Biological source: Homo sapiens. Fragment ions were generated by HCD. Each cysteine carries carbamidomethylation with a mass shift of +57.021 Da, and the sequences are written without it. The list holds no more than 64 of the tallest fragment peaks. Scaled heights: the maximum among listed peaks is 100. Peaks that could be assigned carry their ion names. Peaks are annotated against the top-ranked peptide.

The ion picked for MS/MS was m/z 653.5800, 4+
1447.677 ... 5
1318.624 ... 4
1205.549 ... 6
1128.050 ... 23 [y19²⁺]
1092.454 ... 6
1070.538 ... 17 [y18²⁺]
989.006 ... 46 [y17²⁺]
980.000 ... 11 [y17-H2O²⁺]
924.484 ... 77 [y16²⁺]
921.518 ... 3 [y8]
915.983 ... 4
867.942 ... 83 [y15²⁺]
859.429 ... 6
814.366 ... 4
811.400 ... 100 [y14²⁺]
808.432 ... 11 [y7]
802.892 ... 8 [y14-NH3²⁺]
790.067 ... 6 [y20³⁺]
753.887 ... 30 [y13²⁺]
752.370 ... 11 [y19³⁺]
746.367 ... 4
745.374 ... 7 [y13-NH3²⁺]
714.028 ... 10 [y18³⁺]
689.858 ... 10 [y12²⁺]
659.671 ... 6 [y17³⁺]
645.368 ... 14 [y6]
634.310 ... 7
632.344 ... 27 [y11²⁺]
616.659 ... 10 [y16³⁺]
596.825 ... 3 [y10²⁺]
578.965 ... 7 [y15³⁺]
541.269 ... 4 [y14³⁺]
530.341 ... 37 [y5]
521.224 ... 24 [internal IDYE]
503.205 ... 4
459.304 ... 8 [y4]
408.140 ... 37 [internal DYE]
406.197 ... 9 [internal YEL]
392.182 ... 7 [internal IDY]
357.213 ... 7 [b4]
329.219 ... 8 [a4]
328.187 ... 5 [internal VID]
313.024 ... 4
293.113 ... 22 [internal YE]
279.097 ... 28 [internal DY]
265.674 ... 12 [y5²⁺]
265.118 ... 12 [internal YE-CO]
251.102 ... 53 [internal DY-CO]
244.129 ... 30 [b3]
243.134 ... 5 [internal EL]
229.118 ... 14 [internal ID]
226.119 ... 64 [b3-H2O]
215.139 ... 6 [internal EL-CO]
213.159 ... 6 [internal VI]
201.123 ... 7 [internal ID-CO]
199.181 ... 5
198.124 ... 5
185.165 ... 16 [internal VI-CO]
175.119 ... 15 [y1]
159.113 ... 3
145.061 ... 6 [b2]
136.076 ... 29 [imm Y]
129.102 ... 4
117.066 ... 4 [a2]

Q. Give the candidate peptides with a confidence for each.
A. {"GSVIDYELIDQDARDLYDAGVKR": "99%"}